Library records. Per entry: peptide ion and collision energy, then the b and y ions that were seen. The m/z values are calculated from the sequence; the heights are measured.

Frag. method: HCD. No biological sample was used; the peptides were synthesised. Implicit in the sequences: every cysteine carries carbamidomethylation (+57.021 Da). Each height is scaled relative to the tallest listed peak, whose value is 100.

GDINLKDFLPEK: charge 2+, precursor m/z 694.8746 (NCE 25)
147.113;18% y1
286.140;12% b3
373.208;100% y3
400.183;18% b4
486.292;12% y4
513.267;18% b5
552.308;24% y9++
608.850;82% y10++
633.361;18% y5
748.388;24% y6
756.389;18% b7
876.483;29% y7
903.457;12% b8
989.567;12% y8
1016.541;47% b9
1103.609;12% y9
1242.636;6% b11

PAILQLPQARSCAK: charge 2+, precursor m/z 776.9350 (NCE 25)
169.097;20% b2
282.181;30% b3
395.265;20% b4
523.324;30% b5
636.348;20% y11++
636.408;40% b6
692.890;20% y12++
917.462;100% y8
1030.546;30% y9
1158.605;30% y10
1271.689;20% y11

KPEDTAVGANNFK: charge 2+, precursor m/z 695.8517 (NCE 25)
147.113;17% y1
226.155;37% b2
294.181;10% y2
355.198;10% b3
470.225;30% b4
522.267;10% y4
549.265;17% b11++
571.272;10% b5
593.304;7% y5
622.799;20% b12++
631.804;100% y12++
642.309;17% b6
650.326;43% y6
741.378;37% b7
749.394;23% y7
820.431;17% y8
869.436;10% b9
921.479;27% y9
983.479;7% b10
1036.506;20% y10
1097.522;17% b11
1165.548;40% y11
1244.591;13% b12
1262.601;43% y12